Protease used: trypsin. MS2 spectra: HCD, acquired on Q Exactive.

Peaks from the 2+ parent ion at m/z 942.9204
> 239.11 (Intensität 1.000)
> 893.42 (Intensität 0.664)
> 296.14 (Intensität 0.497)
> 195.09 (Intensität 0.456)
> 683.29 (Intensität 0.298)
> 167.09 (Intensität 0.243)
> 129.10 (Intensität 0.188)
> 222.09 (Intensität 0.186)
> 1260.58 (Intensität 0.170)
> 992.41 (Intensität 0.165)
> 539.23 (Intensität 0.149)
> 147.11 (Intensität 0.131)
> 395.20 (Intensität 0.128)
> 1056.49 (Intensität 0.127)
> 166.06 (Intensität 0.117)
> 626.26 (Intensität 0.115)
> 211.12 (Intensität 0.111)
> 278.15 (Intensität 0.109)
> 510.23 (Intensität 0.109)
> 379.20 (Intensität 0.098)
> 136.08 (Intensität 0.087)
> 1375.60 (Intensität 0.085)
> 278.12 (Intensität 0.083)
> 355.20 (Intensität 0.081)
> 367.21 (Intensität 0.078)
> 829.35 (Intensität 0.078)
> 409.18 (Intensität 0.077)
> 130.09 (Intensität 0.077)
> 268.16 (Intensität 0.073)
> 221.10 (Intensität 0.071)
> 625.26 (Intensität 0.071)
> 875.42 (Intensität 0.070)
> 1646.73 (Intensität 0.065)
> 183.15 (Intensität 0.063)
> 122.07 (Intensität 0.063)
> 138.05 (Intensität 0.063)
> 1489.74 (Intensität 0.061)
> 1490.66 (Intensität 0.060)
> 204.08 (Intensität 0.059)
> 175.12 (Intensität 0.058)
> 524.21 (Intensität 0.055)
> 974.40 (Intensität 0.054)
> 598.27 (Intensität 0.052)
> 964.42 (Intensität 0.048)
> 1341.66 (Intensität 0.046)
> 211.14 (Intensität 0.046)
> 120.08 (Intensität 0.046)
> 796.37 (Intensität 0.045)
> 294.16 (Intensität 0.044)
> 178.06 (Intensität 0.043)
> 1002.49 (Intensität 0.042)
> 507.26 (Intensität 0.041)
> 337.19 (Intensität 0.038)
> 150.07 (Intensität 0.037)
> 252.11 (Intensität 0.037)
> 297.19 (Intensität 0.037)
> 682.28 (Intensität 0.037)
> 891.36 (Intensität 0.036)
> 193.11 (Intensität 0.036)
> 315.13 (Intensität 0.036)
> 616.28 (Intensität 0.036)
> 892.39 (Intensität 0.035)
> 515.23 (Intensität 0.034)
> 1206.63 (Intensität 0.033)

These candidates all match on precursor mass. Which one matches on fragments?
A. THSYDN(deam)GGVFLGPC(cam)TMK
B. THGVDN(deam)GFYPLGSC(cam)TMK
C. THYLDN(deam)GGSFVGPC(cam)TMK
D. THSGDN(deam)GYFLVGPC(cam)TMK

It is B, THGVDN(deam)GFYPLGSC(cam)TMK.

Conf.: secure, 99%
Fragment annotation: 120.08 (imm. F); 129.10 (y1-H2O); 130.09 (y1-NH3); 136.08 (imm. Y); 147.11 (y1); 167.09 (int HG-CO); 183.15 (int PL-CO); 195.09 (int HG); 211.12 (a2); 211.14 (int PL); 221.10 (b2-H2O); 239.11 (b2); 268.16 (int PLG); 278.12 (b3-H2O); 278.15 (y2); 294.16 (int HGV); 296.14 (b3); 355.20 (int PLGS); 367.21 (a4); 379.20 (y3); 395.20 (b4); 409.18 (int HGVD); 510.23 (b5); 515.23 (int PLGSC(cam)); 539.23 (y4); 616.28 (int PLGSC(cam)T); 625.26 (b6); 626.26 (y5); 682.28 (b7); 683.29 (y6); 796.37 (y7); 829.35 (b8); 875.42 (y8-H2O); 892.39 (y16++); 893.42 (y8); 964.42 (a9); 974.40 (b9-H2O); 992.41 (b9); 1056.49 (y9); 1260.58 (y11); 1375.60 (y12); 1646.73 (y15)